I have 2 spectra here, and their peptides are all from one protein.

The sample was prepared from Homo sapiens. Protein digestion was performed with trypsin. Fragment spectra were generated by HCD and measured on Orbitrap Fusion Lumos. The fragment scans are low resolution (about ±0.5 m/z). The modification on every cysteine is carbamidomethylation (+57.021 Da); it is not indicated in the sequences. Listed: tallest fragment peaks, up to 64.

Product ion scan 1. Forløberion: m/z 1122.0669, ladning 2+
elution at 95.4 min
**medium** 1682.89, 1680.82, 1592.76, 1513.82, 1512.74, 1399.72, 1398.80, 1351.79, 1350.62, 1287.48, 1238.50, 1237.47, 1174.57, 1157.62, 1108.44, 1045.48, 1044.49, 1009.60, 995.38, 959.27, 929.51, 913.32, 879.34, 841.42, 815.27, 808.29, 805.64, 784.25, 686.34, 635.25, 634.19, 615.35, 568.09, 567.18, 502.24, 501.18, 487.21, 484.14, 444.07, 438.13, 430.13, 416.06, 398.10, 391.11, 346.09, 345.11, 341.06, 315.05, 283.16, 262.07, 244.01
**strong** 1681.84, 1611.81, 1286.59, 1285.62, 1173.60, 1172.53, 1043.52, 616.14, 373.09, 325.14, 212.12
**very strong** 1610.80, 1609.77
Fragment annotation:
m/z 373.09: y3
m/z 502.24: y4
m/z 615.35: y5
m/z 686.34: y6
m/z 815.27: y7
m/z 929.51: y8
m/z 1043.52: y9
m/z 1172.53: y10
m/z 1285.62: y11
m/z 1398.80: y12
m/z 1512.74: y13
m/z 1609.77: y14
m/z 805.64: y14(2+)
m/z 1680.82: y15
m/z 841.42: y15(2+)
m/z 416.06: b5
m/z 634.19: b7
m/z 484.14: y4-H2O
m/z 1592.76: y14-NH3
m/z 341.06: b4-H2O
m/z 398.10: b5-H2O
m/z 616.14: b7-H2O
m/z 1044.49: y9 M+1
m/z 1513.82: y13 M+1
Call: GDEGGFAPNILENNEALELLK
Confidence: 99%
Could also be: nothing close

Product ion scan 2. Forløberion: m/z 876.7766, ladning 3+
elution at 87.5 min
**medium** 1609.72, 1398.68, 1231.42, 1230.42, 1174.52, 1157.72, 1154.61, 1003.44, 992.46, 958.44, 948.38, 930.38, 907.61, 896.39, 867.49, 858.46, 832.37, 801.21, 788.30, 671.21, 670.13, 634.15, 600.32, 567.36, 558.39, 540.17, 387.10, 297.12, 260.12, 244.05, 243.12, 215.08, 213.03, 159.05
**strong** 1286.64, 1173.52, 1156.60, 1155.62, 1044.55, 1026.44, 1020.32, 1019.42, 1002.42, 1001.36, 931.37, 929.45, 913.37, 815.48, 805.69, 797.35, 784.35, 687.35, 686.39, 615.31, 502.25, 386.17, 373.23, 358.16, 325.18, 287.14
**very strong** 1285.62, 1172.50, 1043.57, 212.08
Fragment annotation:
m/z 260.12: y2
m/z 373.23: y3
m/z 502.25: y4
m/z 615.31: y5
m/z 686.39: y6
m/z 815.48: y7
m/z 929.45: y8
m/z 1043.57: y9
m/z 1172.50: y10
m/z 1285.62: y11
m/z 1398.68: y12
m/z 1609.72: y14
m/z 805.69: y14(2+)
m/z 287.14: b3
m/z 386.17: b4
m/z 801.21: b9
m/z 948.38: b10
m/z 1019.42: b11
m/z 1230.42: b13
m/z 907.61: b18(2+)
m/z 243.12: y2-NH3
m/z 1154.61: y10-H2O
m/z 1155.62: y10-NH3
m/z 540.17: b6-H2O
m/z 670.13: b7-NH3
m/z 931.37: b10-NH3
m/z 1001.36: b11-H2O
m/z 1002.42: b11-NH3
m/z 358.16: a4
m/z 784.35: b16-H2O(2+) or b9-NH3
m/z 797.35: y7-H2O or y14-NH3(2+)
m/z 1003.44: b11-NH3 M+1
m/z 1020.32: b11 M+1
m/z 1044.55: y9 M+1
m/z 1156.60: y10-NH3 M+1
m/z 1173.52: y10 M+1
m/z 1231.42: b13 M+1
m/z 1286.64: y11 M+1
Call: ATNVGDEGGFAPNILENNEALELLK
Confidence: 99%
Could also be: nothing close

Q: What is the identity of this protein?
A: Beta-enolase (ENO3, P13929).

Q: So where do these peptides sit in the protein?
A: ATNVGDEGGFAPNILENNEALELLK (204-228), GDEGGFAPNILENNEALELLK (208-228).

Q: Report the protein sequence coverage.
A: 25/434 residues (6%).